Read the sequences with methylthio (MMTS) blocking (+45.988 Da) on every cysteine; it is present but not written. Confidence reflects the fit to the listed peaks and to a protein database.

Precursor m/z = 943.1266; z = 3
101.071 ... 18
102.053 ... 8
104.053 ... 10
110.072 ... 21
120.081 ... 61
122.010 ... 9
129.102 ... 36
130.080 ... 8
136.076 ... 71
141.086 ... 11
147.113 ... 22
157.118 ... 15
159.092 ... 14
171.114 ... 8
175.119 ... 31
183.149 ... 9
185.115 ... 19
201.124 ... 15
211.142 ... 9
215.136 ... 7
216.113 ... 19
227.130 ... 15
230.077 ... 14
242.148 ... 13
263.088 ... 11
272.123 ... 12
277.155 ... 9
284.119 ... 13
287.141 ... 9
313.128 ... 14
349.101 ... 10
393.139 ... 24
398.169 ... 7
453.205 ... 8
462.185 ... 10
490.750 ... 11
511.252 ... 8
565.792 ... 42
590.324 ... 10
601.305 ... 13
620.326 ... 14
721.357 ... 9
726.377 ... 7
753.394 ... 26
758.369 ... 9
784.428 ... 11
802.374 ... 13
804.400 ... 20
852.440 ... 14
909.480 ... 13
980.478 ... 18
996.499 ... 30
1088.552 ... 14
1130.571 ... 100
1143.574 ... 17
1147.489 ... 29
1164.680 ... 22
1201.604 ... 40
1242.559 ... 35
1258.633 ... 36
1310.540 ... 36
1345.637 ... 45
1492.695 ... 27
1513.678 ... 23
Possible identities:
#1 LALVHDMAECIVGDIAPADNISKEEK	0.90
Calculated mass: 2826.3602 Da
Intensity explained: 32%
Cleavages seen: 7 of 25
Protein: 5'-deoxynucleotidase HDDC2 (HDDC2, A0A1L1RPZ3)
Protein's organism: Gallus gallus
Residues whose order the peaks leave open: L1-E9, C10-I11, V12-D14, P17-I21, S22-E25
Peak labels: imm(M) at 104.05; imm(H) at 110.07; y1-H2O at 129.10; y1 at 147.11; int. VGD at 272.12; int. PADN at 398.17; b9 2+ at 490.75; int. PADNI at 511.25; y10 2+ at 565.79; y11 2+ at 601.31; y5 at 620.33; b9 at 980.48; y10 at 1130.57; y11 at 1201.60; b11 at 1242.56; b14 at 1513.68

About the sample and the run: In terms of species, the sample is from Gallus gallus. The proteins were cleaved with trypsin. The instrument in this experiment was Q Exactive.